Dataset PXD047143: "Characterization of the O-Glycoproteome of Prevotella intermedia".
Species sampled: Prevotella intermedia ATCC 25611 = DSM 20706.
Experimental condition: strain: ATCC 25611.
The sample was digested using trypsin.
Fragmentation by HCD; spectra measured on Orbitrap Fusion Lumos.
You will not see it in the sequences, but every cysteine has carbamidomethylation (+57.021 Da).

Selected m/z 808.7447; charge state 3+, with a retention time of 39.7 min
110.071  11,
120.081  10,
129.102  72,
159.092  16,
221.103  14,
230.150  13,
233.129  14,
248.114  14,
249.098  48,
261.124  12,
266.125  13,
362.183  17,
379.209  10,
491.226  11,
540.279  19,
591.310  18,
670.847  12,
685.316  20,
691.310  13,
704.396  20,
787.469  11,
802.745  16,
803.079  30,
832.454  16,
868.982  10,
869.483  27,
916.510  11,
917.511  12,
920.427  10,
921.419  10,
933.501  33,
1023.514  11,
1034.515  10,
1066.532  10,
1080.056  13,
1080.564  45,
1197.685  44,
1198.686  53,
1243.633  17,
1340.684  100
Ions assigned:
- y5, 591.310
- y6, 704.396
- y7, 832.454
- y8, 933.501
- y9, 1080.564
- y10, 1243.633
- y11, 1340.684
- y11++, 670.847
- y17++, 1023.514
- y18++, 1080.056
- b2, 266.125
- b3, 379.209
- b2-H2O, 248.114
- b2-NH3, 249.098
- b3-NH3, 362.183
- b4-NH3, 491.226
- b6-NH3, 691.310
- b9-H2O, 1066.532
- prec-H2O+++, 802.745
- int TK, 230.150
- int PY-CO, 233.129
- int PY, 261.124
- H immonium, 110.071
- F immonium, 120.081
- prec-H2O+++ iso1, 803.079
Interpretation: QHLEGE[Methyl]FTKPYFTQLTESVR 35%; alternatively QHLE[Methyl]GEFTKPYFTQLTESVR 5%
Precursor neutral mass: 2423.212 Da